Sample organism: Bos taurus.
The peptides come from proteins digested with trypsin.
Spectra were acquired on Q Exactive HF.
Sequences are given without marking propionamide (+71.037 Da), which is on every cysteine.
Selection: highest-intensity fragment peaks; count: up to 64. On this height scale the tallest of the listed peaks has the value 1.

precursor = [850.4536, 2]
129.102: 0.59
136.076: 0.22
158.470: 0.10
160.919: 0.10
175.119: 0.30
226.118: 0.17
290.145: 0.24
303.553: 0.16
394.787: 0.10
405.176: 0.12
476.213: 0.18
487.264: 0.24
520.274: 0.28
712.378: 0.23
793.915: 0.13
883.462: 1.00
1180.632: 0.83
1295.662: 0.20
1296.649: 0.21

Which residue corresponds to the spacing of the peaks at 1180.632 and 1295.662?
The two peaks differ by 115.030; this matches aspartate (D), residue mass 115.027.

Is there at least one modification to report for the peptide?
No, none to report.

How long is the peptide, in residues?
The peptide is 15 residues long.

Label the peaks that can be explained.
y1+ +R = 175.12; y4+ +PSQ = 487.26; y8+ = 883.46; y11+ +PSL = 1180.63; y12+ +D = 1295.66; y13++ +K = 712.38; y14++ +Y = 793.92; b4+ = 520.27; Imm-Y = 136.08

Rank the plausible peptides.
1. IYKDPSLPGLEPSQR (confident)

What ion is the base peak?
The peak at m/z 883.462 comes from y8+, that is, the last 8 residues (PGLEPSQR), charge 1+.

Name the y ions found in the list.
y1, y4, y8, y11, y12, y13 and y14.

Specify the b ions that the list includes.
b4.